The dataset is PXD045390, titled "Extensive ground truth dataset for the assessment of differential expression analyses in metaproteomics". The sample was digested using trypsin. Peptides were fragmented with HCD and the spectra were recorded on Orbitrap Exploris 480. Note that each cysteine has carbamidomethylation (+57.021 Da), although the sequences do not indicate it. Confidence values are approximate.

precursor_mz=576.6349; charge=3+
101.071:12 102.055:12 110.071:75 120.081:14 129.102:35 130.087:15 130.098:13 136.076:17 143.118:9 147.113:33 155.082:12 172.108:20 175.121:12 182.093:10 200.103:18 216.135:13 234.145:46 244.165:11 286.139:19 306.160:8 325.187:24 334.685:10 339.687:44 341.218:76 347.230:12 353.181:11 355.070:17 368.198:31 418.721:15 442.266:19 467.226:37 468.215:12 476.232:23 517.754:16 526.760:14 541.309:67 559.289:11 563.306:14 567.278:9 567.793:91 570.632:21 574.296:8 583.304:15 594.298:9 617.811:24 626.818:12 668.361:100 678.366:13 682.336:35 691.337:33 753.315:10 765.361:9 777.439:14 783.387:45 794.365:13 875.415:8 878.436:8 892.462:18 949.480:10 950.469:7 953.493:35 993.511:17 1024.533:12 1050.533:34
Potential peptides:
- RLAAEHGTDTLSEISK (very strong, 99%)
Formula: C72H122N22O27 | Monoisotopic mass: 1726.8850 Da | Bonds covered: 11 of 15 | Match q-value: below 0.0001 | Observed mass: 1726.883 Da | Order taken from the database: R1-E5
Peak identities: 110.071 -> immonium H | 541.309 -> b(5) | 234.145 -> y(2) | 339.687 -> b(6)++ | 467.226 -> b(9)-H2O++ | 129.102 -> y(1)-H2O | 682.336 -> b(13)-H2O++ | 1050.533 -> y(10) | 147.113 -> y(1) | 691.337 -> b(13)++ | 368.198 -> b(7)++ | 617.811 -> b(12)-H2O++ | 476.232 -> b(9)++ | 570.632 -> precursor-H2O+++ | 892.462 -> y(8) | 993.511 -> y(9) | 517.754 -> b(10)-H2O++ | 583.304 -> b(11)++ | 418.721 -> b(8)++ | 130.087 -> y(1)-NH3 | 526.760 -> b(10)++ | 777.439 -> y(7) | 563.306 -> y(5) | 216.135 -> y(2)-H2O | 678.366 -> b(6) | 626.818 -> b(12)++ | 102.055 -> immonium E | 347.230 -> y(3) | 594.298 -> y(11)++ | 574.296 -> b(11)-H2O++
Apparently also in the isolation window: QAGLDPETPPK [z=2] - 200.103 -> b(2) | 244.165 -> y(2) | 341.218 -> y(3) | 442.266 -> y(4) | 668.361 -> y(6) | 783.387 -> y(7) | 953.493 -> y(9) | 1024.533 -> y(10)